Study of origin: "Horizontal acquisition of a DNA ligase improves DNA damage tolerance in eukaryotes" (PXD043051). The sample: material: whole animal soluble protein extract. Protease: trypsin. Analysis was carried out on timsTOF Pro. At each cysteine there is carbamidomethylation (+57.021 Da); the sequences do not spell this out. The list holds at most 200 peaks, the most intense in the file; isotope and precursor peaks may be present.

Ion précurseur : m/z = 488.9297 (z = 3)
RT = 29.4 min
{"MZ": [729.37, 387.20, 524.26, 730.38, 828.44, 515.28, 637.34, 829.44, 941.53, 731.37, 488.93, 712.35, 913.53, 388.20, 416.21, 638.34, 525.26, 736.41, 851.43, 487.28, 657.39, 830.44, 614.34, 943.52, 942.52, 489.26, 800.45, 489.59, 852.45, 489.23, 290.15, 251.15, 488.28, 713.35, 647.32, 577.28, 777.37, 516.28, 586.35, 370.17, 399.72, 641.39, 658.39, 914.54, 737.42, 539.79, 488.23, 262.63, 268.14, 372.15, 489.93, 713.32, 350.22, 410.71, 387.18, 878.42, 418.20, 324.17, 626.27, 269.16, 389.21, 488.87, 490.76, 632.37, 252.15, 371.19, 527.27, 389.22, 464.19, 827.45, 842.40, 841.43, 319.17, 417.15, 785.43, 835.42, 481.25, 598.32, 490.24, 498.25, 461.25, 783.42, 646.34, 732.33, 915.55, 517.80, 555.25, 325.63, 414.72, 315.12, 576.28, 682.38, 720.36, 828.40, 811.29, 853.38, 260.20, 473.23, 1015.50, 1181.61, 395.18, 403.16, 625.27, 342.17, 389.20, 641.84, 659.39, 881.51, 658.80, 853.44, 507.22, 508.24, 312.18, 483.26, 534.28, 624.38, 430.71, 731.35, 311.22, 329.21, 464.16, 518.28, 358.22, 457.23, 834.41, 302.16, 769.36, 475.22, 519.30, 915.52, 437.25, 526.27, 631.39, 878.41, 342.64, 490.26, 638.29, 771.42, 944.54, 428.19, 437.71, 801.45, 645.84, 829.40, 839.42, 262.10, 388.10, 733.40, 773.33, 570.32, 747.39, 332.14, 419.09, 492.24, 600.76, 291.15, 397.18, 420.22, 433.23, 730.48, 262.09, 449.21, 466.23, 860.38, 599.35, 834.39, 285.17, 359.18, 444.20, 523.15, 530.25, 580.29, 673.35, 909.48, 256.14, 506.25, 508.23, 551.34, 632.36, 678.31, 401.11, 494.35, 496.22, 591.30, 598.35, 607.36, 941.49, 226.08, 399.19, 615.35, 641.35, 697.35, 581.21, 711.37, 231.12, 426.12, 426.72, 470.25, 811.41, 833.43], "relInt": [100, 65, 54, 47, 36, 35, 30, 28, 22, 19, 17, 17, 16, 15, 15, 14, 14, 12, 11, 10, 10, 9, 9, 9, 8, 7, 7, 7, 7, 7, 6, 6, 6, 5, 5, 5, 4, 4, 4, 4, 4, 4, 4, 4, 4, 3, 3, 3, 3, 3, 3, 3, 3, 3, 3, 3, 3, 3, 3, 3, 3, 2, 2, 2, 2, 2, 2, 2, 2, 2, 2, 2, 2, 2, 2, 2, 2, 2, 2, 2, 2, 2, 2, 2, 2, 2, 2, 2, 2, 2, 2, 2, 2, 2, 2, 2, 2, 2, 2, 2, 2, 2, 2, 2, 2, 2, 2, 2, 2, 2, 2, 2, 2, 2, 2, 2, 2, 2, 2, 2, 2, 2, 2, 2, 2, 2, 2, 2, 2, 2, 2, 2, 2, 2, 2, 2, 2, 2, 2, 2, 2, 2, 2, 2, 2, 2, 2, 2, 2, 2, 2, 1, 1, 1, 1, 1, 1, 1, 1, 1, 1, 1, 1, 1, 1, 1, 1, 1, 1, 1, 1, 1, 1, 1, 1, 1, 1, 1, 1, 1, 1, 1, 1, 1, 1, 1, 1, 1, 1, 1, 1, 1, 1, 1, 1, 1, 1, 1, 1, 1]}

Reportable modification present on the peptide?
No, nothing to report.

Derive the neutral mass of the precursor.
1463.767 Da, from (m/z − 1.00728) × 3.

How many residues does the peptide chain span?
12 amino acid residues.

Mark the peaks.
729.37: b6 | 387.20: y3 | 524.26: y4 | 730.38: b6 iso1 | 828.44: b7 | 515.28: b4 | 637.34: y5 | 829.44: b7 iso1 | 941.53: b8 | 488.93: precursor^3 | 712.35: b6-17 | 913.53: a8 | 388.20: y3 iso1 | 416.21: b3 | 638.34: y5 iso1 | 525.26: y4 iso1 | 736.41: y6 | 851.43: y7 | 487.28: a4 | 614.34: b5 | 943.52: b8 iso2 | 942.52: b8 iso1 | 800.45: a7 | 290.15: y2 | 251.15: internal-IH | 488.28: a4 iso1 | 713.35: b6-17 iso1 | 516.28: b4 iso1 | 586.35: a5 | 370.17: y3-17 | 914.54: a8 iso1 | 737.42: y6 iso1 | 539.79: b9^2 | 262.63: y4^2 | 268.14: b2-17 | 350.22: internal-VIH | 389.21: y3 iso2 | 252.15: internal-IH iso1 | 319.17: y5^2 | 498.25: b4-17 | 646.34: y11-17^2 | 915.55: a8 iso2 | 414.72: b7^2 | 507.22: y4-17 | 483.26: precursor-17^3 | 834.41: y7-17 | 526.27: y4 iso2 | 801.45: a7 iso1 | 645.84: b11^2 | 291.15: y2 iso1 | 285.17: b2 | 359.18: internal-QMV | 506.25: y4-18 | 399.19: b3-17 | 615.35: b5 iso1 | 711.37: b6-18 | 231.12: internal-MV | 811.41: b7-17 | 833.43: y7-18

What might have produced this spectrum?
RQMVVDVIHPDR (99%)

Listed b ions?
b2, b3, b4, b5, b6, b7, b8, b9 and b11.

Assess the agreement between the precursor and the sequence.
Theoretical m/z = 488.9295, thus error = +0.4 ppm.